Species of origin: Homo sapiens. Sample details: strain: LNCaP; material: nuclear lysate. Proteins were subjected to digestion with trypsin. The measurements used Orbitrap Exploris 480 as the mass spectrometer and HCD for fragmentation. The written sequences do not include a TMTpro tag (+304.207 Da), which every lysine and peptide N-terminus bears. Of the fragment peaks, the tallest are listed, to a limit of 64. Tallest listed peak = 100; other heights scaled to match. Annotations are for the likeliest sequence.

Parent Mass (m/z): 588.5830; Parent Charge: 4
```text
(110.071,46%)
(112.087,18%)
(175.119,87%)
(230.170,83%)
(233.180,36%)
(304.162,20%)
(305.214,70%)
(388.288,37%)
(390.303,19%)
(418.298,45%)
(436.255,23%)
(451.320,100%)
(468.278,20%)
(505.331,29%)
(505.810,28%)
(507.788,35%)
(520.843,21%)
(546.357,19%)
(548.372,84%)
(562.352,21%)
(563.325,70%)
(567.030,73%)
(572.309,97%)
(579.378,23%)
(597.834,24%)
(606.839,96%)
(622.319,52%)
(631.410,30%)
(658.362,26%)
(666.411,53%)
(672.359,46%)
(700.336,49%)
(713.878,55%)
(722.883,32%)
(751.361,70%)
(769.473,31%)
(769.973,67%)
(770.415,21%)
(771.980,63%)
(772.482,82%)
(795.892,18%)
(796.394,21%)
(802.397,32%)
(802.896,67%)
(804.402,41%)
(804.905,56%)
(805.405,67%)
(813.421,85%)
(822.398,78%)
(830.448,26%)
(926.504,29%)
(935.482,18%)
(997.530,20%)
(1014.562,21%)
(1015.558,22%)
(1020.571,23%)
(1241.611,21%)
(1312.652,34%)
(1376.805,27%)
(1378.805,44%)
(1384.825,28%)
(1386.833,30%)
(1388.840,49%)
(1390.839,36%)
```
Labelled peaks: 451.320 = y1, 579.378 = y2, 666.411 = y3, 505.810 = b4++, 563.325 = b5++, 606.839 = b6++, 672.359 = b7++, 722.883 = b8++, 562.352 = y2-NH3, 597.834 = b6-H2O++, 713.878 = b8-H2O++, 770.415 = b9-H2O++, 305.214 = whole tag
Plausible peptides:
1. KGTDDSMTLQSQK, 99%
Theoretical neutral mass: 2350.2984 Da; Precursor error: +1.9 ppm; Intensity explained: 23%; From protein: Histone deacetylase complex subunit SAP18 (SAP18, O00422); Observed mass: 2350.303 Da; Stretches of unproven order: K1-D4, L9-Q10